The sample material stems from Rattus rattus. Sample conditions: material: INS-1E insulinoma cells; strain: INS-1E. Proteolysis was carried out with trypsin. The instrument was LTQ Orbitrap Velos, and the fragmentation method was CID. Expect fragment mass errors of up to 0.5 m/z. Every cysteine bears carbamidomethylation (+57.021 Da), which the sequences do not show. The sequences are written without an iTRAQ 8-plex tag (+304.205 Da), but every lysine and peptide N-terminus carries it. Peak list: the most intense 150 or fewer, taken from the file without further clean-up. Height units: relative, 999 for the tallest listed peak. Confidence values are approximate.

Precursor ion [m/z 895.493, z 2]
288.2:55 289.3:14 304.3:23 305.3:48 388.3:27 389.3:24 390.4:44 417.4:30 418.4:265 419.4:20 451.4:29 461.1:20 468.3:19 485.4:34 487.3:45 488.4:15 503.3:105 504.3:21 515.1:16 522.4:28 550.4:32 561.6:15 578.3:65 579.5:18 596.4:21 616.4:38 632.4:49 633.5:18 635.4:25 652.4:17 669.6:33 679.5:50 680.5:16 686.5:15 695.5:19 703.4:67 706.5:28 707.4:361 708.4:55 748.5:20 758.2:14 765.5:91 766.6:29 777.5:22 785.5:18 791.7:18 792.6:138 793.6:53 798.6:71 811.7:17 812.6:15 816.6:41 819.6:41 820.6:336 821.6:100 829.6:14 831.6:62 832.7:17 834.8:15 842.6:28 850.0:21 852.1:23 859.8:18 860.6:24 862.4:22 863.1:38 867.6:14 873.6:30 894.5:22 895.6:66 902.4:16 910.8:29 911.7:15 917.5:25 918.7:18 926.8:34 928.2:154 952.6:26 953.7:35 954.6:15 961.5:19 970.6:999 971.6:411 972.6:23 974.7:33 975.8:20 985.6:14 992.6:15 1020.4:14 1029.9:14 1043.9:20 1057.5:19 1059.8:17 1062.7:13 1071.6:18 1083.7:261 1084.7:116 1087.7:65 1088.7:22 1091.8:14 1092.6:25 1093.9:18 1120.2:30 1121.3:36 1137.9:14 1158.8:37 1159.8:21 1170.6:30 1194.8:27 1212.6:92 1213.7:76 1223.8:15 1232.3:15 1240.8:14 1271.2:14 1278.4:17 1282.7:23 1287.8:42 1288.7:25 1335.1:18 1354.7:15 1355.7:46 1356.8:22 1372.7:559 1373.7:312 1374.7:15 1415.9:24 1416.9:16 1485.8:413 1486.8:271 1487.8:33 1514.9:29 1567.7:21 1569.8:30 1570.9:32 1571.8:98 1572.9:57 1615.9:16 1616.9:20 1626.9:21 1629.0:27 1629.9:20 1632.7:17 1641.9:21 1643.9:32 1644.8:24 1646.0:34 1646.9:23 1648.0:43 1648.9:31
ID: ICELPGLAEQVTR
Confidence: very high, 99%
Competing matches: none close
Mods: only the fixed ones
Chemical formula: C70[13C]7H132N21[15N]O24S
Theoretical neutral mass: 1788.9711 Da
Matched intensity: 59%
Bonds covered: 11 of 12
From protein: Mitochondrial antiviral-signaling protein (Mavs, Q66HG9)
Residues: 78-90
Neutral mass: 1788.971 Da
Order not fixed by the main ion series: T12-R13
Peak assignments:
mz,ion
390.4,a1
418.4,b1
419.4,b1 isotope
485.4,y4-H2O
503.3,y4
504.3,y4 isotope
550.4,a2
578.3,b2
579.5,b2 isotope
632.4,y5
633.5,y5 isotope
679.5,a3
703.4,y6
707.4,b3
708.4,b3 isotope
792.6,a4
798.6,y7-H2O
820.6,b4
821.6,b4 isotope
873.6,y8
917.5,b5
952.6,y9-H2O
970.6,y9
971.6,y9 isotope
974.7,b6
975.8,b6 isotope
1083.7,y10
1084.7,y10 isotope
1087.7,b7
1088.7,b7 isotope
1158.8,b8
1159.8,b8 isotope
1194.8,y11-H2O
1212.6,y11
1213.7,y11 isotope
1287.8,b9
1288.7,b9 isotope
1372.7,y12
1373.7,y12 isotope
1415.9,b10
1416.9,b10 isotope
1514.9,b11